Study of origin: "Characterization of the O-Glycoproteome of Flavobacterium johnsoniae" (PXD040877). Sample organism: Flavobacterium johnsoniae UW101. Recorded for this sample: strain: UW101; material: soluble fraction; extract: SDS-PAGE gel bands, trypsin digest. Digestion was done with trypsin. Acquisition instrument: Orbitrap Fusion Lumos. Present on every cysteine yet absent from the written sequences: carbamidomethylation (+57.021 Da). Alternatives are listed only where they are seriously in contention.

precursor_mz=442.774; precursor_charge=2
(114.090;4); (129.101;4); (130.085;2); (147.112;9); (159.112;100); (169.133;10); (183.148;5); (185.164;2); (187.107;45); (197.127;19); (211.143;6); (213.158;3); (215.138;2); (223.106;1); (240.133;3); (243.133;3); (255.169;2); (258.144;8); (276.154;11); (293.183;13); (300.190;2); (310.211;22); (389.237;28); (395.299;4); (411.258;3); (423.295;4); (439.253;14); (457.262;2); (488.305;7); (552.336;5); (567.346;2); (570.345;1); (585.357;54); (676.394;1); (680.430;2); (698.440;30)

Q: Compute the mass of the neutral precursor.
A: 883.533 Da, where the mass equals 2 times (m/z − 1.00728).

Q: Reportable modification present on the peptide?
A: No, none.

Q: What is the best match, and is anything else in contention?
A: SVLPVLEK (confidence 99%)

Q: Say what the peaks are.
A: 129.101 (y1-H2O); 130.085 (y1-NH3); 147.112 (y1); 159.112 (a2); 169.133 (PV-CO internal); 183.148 (LP-CO internal); 185.164 (VL-CO internal); 187.107 (b2); 197.127 (PV internal); 211.143 (LP internal); 213.158 (VL internal); 215.138 (LE-CO internal); 243.133 (LE internal); 258.144 (y2-H2O); 276.154 (y2); 293.183 (y5++); 300.190 (b3); 310.211 (VLP internal); 389.237 (y3); 423.295 (LPVL internal); 439.253 (PVLE internal); 488.305 (y4); 567.346 (y5-H2O); 585.357 (y5); 680.430 (y6-H2O); 698.440 (y6)

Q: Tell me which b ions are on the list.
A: b2 and b3.